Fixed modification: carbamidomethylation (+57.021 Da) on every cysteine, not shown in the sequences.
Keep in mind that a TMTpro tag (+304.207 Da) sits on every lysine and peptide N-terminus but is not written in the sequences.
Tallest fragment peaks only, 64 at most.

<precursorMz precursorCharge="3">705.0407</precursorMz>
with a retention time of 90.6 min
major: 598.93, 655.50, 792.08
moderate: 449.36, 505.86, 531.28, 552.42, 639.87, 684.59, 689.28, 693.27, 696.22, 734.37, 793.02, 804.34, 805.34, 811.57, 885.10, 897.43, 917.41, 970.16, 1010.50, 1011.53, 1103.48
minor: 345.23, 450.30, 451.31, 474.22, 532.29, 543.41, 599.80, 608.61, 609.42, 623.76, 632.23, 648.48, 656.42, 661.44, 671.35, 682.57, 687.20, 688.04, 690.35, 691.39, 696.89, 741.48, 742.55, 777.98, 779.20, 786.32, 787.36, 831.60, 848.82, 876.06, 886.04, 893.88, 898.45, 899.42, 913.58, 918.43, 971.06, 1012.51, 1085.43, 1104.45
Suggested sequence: VQAMYIWIDGTGEGLR (99%)
Modified residues: only the fixed ones
Calculated monoisotopic mass: 2112.0999 Da
Precursor mass error: +0.2 ppm
Backbone bonds with an ion: 12 of 15
From protein: Glutamine synthetase (GLUL, P15104)
Protein positions: 26-41
Organism: Homo sapiens
Precursor neutral mass: 2112.100 Da
Residues whose order the peaks leave open: V1-M4
Fragment matches: 345.23 -> y_3 | 474.22 -> y_4 | 505.86 -> b_6++ | 531.28 -> y_5 | 543.41 -> y_10-H2O++ | 552.42 -> y_10++ | 598.93 -> b_7++ | 632.23 -> y_6 | 655.50 -> b_8++ | 689.28 -> y_7 | 734.37 -> b_4 | 741.48 -> b_10++ | 786.32 -> y_8-H2O | 792.08 -> b_11++ | 804.34 -> y_8 | 805.34 -> y_8 iso1 | 811.57 -> b_12-H2O++ | 876.06 -> b_13-H2O++ | 885.10 -> b_13++ | 897.43 -> b_5 | 898.45 -> b_5 iso1 | 899.42 -> y_9-H2O | 913.58 -> b_14++ | 917.41 -> y_9 | 918.43 -> y_9 iso1 | 970.16 -> b_15++ | 1010.50 -> b_6 | 1011.53 -> b_6 iso1 | 1103.48 -> y_10 | 1104.45 -> y_10 iso1

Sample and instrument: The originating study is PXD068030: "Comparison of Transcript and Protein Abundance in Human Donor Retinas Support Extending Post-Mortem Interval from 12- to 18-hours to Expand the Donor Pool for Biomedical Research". The origin of the sample is Homo sapiens. Recorded for this sample: material: retina (macular punch inferior to fovea); mixed in multiplex: post-mortem interval 12 h and 18 h, 7 donors; fraction: high pH fraction 31% acetonitrile. Peptides were produced with trypsin as the protease. Recorded with CID fragmentation (instrument: Orbitrap Eclipse). The fragment scans are low resolution (about ±0.5 m/z).